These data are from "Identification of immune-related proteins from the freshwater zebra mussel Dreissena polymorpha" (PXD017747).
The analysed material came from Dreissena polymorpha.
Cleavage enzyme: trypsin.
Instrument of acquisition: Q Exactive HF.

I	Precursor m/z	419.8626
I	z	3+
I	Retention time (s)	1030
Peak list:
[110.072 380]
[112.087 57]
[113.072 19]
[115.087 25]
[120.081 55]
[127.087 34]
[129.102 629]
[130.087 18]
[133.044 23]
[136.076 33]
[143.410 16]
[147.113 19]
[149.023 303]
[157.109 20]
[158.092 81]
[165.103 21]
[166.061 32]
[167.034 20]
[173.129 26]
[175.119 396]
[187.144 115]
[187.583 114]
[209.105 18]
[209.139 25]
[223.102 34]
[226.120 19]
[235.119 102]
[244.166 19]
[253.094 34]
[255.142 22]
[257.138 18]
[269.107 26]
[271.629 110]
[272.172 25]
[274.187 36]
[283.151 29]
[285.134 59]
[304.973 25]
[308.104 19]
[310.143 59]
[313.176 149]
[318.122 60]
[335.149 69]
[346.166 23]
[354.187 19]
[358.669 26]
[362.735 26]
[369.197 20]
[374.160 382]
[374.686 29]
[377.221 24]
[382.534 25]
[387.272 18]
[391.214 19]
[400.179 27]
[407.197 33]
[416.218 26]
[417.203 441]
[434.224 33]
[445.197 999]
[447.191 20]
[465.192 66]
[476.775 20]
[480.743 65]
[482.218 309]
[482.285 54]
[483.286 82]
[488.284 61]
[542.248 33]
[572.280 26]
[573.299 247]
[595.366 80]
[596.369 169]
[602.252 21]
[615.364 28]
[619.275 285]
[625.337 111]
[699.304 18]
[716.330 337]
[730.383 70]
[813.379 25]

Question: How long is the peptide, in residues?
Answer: A total of 10 residues.

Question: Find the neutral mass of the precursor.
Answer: M = (m/z − 1.00728) × 3 = 1256.566 Da.

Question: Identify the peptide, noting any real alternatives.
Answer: RGC(cam)APPHFC(cam)R, very strong

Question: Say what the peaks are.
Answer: 175.119 [y1] | 335.149 [y2] | 482.218 [y3] | 619.275 [y4] | 310.143 [y4++] | 716.330 [y5] | 358.669 [y5++] | 813.379 [y6] | 407.197 [y6++] | 374.160 [b3] | 187.583 [b3++] | 445.197 [b4] | 223.102 [b4++] | 542.248 [b5] | 271.629 [b5++] | 157.109 [y1-H2O] | 158.092 [y1-NH3] | 318.122 [y2-NH3] | 465.192 [y3-NH3] | 602.252 [y4-NH3] | 699.304 [y5-NH3] | 346.166 [a3] | 417.203 [a4] | 235.119 [internal PH] | 257.138 [internal HF-CO] | 285.134 [internal HF] | 308.104 [internal FC(cam)] | 110.072 [immonium H] | 112.087 [immonium R-NH3] | 120.081 [immonium F] | 133.044 [immonium C(cam)]